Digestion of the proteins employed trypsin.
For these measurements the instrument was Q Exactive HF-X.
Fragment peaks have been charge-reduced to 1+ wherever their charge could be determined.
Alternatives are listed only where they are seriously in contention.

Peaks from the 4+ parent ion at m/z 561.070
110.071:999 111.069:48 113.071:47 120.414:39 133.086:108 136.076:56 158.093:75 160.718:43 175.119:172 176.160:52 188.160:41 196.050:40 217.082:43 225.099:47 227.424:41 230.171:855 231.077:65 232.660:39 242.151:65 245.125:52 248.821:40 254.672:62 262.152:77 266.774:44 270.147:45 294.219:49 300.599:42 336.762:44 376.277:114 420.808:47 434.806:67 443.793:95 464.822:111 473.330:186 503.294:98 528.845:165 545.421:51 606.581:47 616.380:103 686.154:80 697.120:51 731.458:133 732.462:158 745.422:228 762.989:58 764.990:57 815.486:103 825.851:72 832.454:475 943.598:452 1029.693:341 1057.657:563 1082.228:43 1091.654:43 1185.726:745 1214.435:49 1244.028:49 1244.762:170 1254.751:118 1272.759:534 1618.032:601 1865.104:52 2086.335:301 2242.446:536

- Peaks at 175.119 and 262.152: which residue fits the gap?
  Between the peaks lies a gap of 87.033, matching serine (S), for which the residue mass is 87.032.

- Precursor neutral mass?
  2240.251 Da. Working: subtract the proton mass 1.00728 from the m/z, then multiply by 4.

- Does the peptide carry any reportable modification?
  Yes, record a TMT 6/10/11-plex tag on the N-terminus and a TMT 6/10/11-plex tag on K2.

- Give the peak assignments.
  Imm-H (110.071) | y(1)-NH3+ (158.093) | y(1)+ (175.119) | int ES (217.082) | int SH (225.099) | whole tag (230.171) | int LQ (242.151) | y(2)-NH3+ (245.125) | y(2)+ (262.152) | b(4)++ (443.793) | y(4)+ (503.294) | b(6)++ (528.845) | y(5)+ (616.380) | y(6)+ (745.422) | y(7)+ (832.454) | b(5)+ (943.598) | b(7)+ (1185.726) | a(8)+ (1244.762) | b(8)-H2O+ (1254.751) | b(8)+ (1272.759)

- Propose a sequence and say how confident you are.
  [+229.1629]-EK[+229.1629]VAGIESHSELQISR 0.99

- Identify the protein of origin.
  Nuclear mitotic apparatus protein 1 (NUMA1, Q14980), residues 854 to 869.

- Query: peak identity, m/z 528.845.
  The peak at m/z 528.845 is the ion b(6)++, which here means the first 6 residues (EKVAGI), charge 2+.